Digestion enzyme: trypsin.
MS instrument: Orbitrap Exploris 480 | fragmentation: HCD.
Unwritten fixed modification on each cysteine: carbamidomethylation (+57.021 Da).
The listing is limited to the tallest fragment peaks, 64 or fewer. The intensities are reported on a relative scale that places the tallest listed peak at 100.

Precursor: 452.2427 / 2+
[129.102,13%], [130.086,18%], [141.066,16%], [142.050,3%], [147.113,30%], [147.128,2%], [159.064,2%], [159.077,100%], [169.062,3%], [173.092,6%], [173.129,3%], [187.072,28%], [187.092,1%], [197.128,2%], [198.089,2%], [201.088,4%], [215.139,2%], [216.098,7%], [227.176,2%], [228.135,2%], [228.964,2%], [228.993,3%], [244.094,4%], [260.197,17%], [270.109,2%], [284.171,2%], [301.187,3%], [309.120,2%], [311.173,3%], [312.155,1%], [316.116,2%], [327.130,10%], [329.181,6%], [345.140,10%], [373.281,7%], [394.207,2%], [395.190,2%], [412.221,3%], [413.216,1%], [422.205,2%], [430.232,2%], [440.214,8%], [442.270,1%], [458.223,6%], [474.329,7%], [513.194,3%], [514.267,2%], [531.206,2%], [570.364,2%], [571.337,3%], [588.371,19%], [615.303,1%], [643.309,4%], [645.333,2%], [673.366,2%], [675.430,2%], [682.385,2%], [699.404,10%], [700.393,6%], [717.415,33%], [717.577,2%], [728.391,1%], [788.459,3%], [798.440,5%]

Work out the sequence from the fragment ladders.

Precursor m/z 452.2427 at 2+ works out to 902.471 Da neutral mass.

In the y series, reading runs from the C-terminus and begins at water plus a proton (19.018):
y1 147.113: +128.095 = K
y2 260.197: +113.084 = L/I
y3 373.281: +113.084 = L/I
y4 474.329: +101.048 = T
y5 588.371: +114.042 = N
y6 717.415: +129.044 = E
y7 788.459: +71.044 = A
The whole peptide (MH+) lies 115.02 above the last y ion, matching D

b series, N-terminal end first, starting from the mass of a proton (1.007):
b? 187.072: +186.065 = possibly W, or A + D, or E + G (order not shown)
b? 316.116: +129.044 = E
b? 531.206: +215.090 = possibly N + T, or Q + S (order not shown)
Going from the last b ion to the whole peptide (MH+ minus water): 354.26 = unidentified residues

DAENTLIK, calculated mass 902.471 Da, is the peptide that was matched. The mass differences alone cannot distinguish L from I.

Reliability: secure, 99%
What each peak is: y(1)-H2O at 129.102, y(1)-NH3 at 130.086, y(1) at 147.113, a(2) at 159.077, b(2)-H2O at 169.062, internal AE-CO at 173.092, b(2) at 187.072, internal TL-H2O at 197.128, internal NT-H2O at 198.089, internal AE at 201.088, internal TL at 215.139, internal NT at 216.098, internal LI at 227.176, internal EN at 244.094, y(2) at 260.197, internal NTL-H2O at 311.173, b(3) at 316.116, internal ENT-H2O at 327.130, internal NTL at 329.181, internal ENT at 345.140, y(3) at 373.281, internal NTLI at 442.270, internal ENTL at 458.223, y(4) at 474.329, b(5)-H2O at 513.194, b(5) at 531.206, y(5)-H2O at 570.364, y(5) at 588.371, y(6)-H2O at 699.404, y(6)-NH3 at 700.393, y(6) at 717.415, y(7) at 788.459